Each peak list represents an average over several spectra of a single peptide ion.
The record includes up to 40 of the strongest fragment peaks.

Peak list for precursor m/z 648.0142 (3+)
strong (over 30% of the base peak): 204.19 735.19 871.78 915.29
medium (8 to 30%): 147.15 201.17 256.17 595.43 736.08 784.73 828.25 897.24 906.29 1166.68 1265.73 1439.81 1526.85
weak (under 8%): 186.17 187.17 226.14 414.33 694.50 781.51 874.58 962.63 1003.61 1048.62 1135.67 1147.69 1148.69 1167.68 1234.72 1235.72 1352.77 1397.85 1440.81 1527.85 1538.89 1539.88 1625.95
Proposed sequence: ISSSVYSTRPVAVYEVGK - firm, 99%
Theoretical neutral mass: 1941.0207 Da
Share of listed intensity explained: 70%
Backbone bonds with an ion: 9 of 17
Peak assignments:
- 147.15: y1
- 186.17: y2-18
- 201.17: b2
- 204.19: y2
- 414.33: y4-18
- 595.43: y5
- 694.50: y6
- 735.19: y13^2
- 784.73: y14^2
- 828.25: y15^2
- 871.78: y16^2
- 906.29: y17-18^2
- 915.29: y17^2

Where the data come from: The sample was sourced from Zea mays. Fragmented by HCD. Expect fragment mass errors of up to 0.5 m/z.